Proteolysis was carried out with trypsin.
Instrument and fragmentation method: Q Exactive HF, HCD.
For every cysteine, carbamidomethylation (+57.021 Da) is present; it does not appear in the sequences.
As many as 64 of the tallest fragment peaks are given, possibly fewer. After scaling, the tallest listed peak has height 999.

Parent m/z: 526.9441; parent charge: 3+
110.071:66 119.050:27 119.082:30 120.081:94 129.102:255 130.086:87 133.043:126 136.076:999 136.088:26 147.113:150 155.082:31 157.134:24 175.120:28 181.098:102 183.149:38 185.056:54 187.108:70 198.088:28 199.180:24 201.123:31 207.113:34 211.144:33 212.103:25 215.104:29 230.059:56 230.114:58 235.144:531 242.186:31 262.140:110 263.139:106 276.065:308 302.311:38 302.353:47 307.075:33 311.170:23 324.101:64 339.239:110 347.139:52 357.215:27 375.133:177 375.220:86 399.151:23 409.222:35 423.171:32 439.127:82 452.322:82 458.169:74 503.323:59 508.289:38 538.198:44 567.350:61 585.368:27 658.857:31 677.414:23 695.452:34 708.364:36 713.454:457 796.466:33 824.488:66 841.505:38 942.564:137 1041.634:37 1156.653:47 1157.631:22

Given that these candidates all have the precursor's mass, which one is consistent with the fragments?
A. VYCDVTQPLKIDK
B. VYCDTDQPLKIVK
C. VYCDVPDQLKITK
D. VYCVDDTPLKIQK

Candidate A: VYCDVTQPLKIDK. The b and y ions that match come to 13 for A, 7 for B, 8 for C and 6 for D.

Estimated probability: 99%
Peak assignments: 129.102: y1-H2O, 130.086: y1-NH3, 133.043: imm(C(cam)), 136.076: imm(Y), 147.113: y1, 183.149: internal-PL-CO, 187.108: internal-DV-CO, 201.123: internal-VT, 211.144: internal-PL, 212.103: internal-TQ-H2O, 215.104: internal-DV, 230.114: internal-TQ, 235.144: a2, 242.186: internal-LK, 262.140: y2, 263.139: b2, 276.065: internal-CD, 324.101: internal-YC, 339.239: internal-PLK, 357.215: y3-H2O, 375.133: internal-CDV, 375.220: y3, 423.171: b3, 439.127: internal-YCD, 452.322: internal-PLKI, 503.323: y4, 538.198: b4, 567.350: internal-PLKID, 658.857: y11²⁺, 695.452: y6-H2O, 713.454: y6, 824.488: y7-NH3, 841.505: y7, 942.564: y8, 1041.634: y9, 1156.653: y10